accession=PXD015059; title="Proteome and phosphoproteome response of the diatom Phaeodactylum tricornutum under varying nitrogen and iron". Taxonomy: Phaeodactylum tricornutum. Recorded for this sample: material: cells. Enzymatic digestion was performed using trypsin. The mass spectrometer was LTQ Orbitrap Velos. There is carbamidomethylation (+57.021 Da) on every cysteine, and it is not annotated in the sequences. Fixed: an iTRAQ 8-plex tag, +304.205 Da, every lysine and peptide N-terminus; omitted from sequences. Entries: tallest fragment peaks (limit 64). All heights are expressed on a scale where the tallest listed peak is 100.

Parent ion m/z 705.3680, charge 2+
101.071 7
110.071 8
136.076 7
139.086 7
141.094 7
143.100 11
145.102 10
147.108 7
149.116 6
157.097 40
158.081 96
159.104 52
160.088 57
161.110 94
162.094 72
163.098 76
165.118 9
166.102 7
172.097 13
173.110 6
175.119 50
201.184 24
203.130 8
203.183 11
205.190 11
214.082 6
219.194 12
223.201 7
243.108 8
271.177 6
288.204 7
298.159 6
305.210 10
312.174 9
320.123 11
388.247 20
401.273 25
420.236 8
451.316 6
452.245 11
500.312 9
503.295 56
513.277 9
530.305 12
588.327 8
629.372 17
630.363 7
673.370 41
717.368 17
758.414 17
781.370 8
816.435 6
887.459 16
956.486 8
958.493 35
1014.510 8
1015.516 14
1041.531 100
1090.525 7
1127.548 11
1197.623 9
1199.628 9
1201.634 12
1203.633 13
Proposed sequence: M[Oxidation]AEEVNQLR
Assignment confidence: 90%
Chemical formula: C51[13C]7H100N17[15N]O20S
Calculated monoisotopic mass: 1408.7287 Da
Mass error: -5.2 ppm
Cleavages seen: 7 of 8
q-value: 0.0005
Organism: Phaeodactylum tricornutum
Observed mass: 1408.721 Da
Order not fixed by the main ion series: N6-Q7
Interpreted peaks: 101.071 (imm(Q)), 175.119 (y1), 271.177 (y2-NH3), 288.204 (y2), 305.210 (tag ion), 452.245 (b1), 513.277 (y4-NH3), 530.305 (y4), 588.327 (b3-CH4SO), 629.372 (y5), 673.370 (parent-CH4SO++), 717.368 (b4-CH4SO), 758.414 (y6), 781.370 (b4), 816.435 (b5-CH4SO), 887.459 (y7), 958.493 (y8)